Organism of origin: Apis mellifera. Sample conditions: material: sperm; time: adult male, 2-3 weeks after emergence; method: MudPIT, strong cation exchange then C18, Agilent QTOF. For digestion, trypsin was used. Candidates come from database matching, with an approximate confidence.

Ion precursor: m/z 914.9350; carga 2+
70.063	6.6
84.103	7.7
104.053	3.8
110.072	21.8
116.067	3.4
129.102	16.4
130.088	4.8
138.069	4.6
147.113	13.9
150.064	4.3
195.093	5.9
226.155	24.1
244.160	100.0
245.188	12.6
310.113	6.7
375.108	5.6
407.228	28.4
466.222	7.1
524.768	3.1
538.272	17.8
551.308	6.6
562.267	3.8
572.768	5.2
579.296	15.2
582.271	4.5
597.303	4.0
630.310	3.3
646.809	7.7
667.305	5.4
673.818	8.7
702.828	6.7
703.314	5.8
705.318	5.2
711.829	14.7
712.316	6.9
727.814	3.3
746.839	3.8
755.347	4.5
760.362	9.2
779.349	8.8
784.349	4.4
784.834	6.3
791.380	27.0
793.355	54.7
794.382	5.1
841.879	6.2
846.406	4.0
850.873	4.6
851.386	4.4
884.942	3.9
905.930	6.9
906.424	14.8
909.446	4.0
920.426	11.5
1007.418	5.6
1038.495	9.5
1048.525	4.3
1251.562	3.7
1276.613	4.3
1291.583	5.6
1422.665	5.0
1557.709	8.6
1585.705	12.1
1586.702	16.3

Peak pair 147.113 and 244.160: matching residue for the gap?
Peak-to-peak difference 97.047; matches proline (P), residue mass 97.053.

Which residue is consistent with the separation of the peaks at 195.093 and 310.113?
Gap 115.020: aspartate (D), residue mass 115.027.

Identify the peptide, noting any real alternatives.
HGDRIPDEKNEMYPK - 99%

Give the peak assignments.
y1	147.113
y2	244.160
y3	407.228
y4	538.272
y5	667.305
y7	909.446
y8	1038.495
y12++	760.362
y14++	846.406
b2	195.093
b3	310.113
b4	466.222
b5	579.296
b7	791.380
b8	920.426
b9	1048.525
b9++	524.768
b11	1291.583
b12	1422.665
b12++	711.829
b13	1585.705
b13++	793.355
b14++	841.879
y1-H2O	129.102
y1-NH3	130.088
y2-H2O	226.155
y11-NH3++	673.818
b5-NH3	562.267
b10-H2O++	572.768
b12-H2O++	702.828
b12-NH3++	703.314
b13-H2O++	784.349
b13-NH3++	784.834
a5	551.308
a13	1557.709
parent-H2O++	905.930
parent-NH3++	906.424
immonium P	70.063
immonium M	104.053
immonium H	110.072
b13 iso1	1586.702